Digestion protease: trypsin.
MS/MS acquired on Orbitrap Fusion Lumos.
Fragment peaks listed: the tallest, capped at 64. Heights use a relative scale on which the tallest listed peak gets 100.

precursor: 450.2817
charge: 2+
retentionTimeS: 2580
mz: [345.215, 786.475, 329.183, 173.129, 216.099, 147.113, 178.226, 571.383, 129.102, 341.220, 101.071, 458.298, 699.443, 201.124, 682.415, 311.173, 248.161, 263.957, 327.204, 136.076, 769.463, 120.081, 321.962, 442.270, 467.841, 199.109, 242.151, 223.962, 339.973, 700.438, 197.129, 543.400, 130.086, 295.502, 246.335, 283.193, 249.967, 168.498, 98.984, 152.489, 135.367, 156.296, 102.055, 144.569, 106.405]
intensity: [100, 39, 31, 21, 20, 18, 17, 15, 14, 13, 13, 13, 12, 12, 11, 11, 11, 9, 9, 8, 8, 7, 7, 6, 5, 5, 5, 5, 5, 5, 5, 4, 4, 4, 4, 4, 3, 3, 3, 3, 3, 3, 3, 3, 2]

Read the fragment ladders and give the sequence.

Precursor (2+) at m/z 450.2817: neutral mass 898.549 Da.

y series, C-terminal residue first, counted from water plus a proton (19.018):
y1 147.113: +128.095 = K
y2 248.161: +101.048 = T
y3 345.215: +97.054 = P
y4 458.298: +113.083 = L/I
y5 571.383: +113.085 = L/I
y6 699.443: +128.060 = Q
y7 786.475: +87.032 = S
From the final y ion to the full peptide (MH+): 113.08 = L/I

b-ion series, N-terminus onward, starting at 1.007 (a proton):
b2 201.124: +200.117 = a gap that may be L/I + S, or T + V (this step gives no order)
b3 329.183: +128.059 = Q
b4 442.270: +113.087 = L/I

The peptide that matches is ISQIIPTK, with a calculated mass of 898.549 Da. Caveat: nothing in these steps tells L from I.

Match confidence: 0.99
Identified fragments: imm. Q = 101.071, y1-H2O = 129.102, y1-NH3 = 130.086, y1 = 147.113, a2 = 173.129, int. PT = 199.109, b2 = 201.124, int. SQ = 216.099, int. QI = 242.151, y2 = 248.161, b3-H2O = 311.173, y3-H2O = 327.204, b3 = 329.183, y6-H2O++ = 341.220, y3 = 345.215, b4 = 442.270, y4 = 458.298, y5 = 571.383, y6-NH3 = 682.415, y6 = 699.443, y7 = 786.475